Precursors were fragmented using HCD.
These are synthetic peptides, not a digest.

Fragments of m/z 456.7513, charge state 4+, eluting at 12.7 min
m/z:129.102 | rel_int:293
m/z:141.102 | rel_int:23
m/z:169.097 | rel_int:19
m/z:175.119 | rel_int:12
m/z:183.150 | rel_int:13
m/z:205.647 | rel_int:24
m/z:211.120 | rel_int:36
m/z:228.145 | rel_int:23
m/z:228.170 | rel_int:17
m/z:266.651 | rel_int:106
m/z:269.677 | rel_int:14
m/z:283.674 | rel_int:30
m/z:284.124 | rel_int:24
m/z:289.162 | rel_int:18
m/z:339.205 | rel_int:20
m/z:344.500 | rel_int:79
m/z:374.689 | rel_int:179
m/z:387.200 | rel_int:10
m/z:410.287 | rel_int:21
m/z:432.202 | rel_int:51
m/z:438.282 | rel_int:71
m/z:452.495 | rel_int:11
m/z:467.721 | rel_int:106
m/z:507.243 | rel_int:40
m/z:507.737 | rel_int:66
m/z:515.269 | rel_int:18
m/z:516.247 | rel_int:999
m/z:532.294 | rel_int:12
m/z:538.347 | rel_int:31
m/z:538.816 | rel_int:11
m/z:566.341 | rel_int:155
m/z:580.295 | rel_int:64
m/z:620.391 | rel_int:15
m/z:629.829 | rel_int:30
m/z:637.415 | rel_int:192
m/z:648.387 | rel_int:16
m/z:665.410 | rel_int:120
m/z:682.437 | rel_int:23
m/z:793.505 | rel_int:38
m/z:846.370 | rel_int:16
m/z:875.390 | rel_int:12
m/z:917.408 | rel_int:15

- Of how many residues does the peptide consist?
  Its length is 17 residues.

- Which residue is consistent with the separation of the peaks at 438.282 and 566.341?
  For a gap of 128.059, the match is glutamine (Q), with residue mass 128.059.

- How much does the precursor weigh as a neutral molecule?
  The expression (m/z − 1.00728) × 4 evaluates to 1822.976 Da.

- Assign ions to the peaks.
  * 141.102 = int. PA-28
* 169.097 = int. PA
* 175.119 = y1
* 211.120 = b2-17
* 228.145 = b2
* 228.170 = int. VK
* 266.651 = y5^2+
* 283.674 = b5^2+
* 284.124 = int. PAD
* 289.162 = y3
* 339.205 = int. PIQ
* 344.500 = y10^3+
* 374.689 = y7^2+
* 387.200 = y11^3+
* 410.287 = a4
* 432.202 = y8^2+
* 438.282 = b4
* 452.495 = prec-17^4+
* 467.721 = y9^2+
* 507.243 = y10-18^2+
* 507.737 = y10-17^2+
* 515.269 = y5-17
* 516.247 = y10^2+
* 532.294 = y5
* 538.347 = a5
* 538.816 = b10^2+
* 566.341 = b5
* 580.295 = y11^2+
* 629.829 = y12^2+
* 637.415 = a6
* 648.387 = b6-17
* 665.410 = b6
* 793.505 = b7
* 846.370 = y8-17
* 917.408 = y9-17

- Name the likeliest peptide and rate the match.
  - ARPIQVKPADSESRGGR - 0.99

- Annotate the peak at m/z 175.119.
  The peak at m/z 175.119 is y1: the last residue (R), charge 1+.

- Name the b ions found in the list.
  b2, b4, b5, b6, b7 and b10.